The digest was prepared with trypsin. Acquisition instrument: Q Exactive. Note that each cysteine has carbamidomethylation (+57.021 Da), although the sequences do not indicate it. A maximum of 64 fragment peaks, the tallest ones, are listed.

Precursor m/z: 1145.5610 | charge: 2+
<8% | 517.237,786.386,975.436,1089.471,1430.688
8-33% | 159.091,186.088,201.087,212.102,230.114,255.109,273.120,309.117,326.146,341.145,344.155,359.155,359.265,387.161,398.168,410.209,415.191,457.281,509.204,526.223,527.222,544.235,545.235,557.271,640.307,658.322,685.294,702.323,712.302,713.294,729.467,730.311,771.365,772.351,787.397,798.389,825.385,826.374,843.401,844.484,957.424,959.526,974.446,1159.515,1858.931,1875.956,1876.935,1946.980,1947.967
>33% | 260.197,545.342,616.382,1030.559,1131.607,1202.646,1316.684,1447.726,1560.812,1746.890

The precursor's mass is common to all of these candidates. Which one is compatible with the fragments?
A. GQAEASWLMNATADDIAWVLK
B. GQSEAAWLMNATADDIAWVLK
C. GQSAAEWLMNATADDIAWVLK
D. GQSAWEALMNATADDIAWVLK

C, i.e. GQSAAEWLMNATADDIAWVLK.

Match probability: 0.99
Peak identities: y2 (260.197) | y3 (359.265) | y4 (545.342) | y5 (616.382) | y6 (729.467) | y8 (959.526) | y9 (1030.559) | y10 (1131.607) | y11 (1202.646) | y12 (1316.684) | y13 (1447.726) | y14 (1560.812) | y15 (1746.890) | y17 (1946.980) | b2 (186.088) | b3 (273.120) | b4 (344.155) | b5 (415.191) | b6 (544.235) | b7 (730.311) | b8 (843.401) | b9 (974.446) | b11 (1159.515) | y13-NH3 (1430.688) | b3-H2O (255.109) | b4-H2O (326.146) | b5-NH3 (398.168) | b6-H2O (526.223) | b7-H2O (712.302) | b7-NH3 (713.294) | b8-H2O (825.385) | b8-NH3 (826.374) | a7 (702.323) | int(AE) (201.087) | int(SAA-H2O) (212.102) | int(SAA) (230.114) | int(SAAE) (359.155) | int(AEW) (387.161) | imm. W (159.091) | b9 13C (975.436) | y17 13C (1947.967)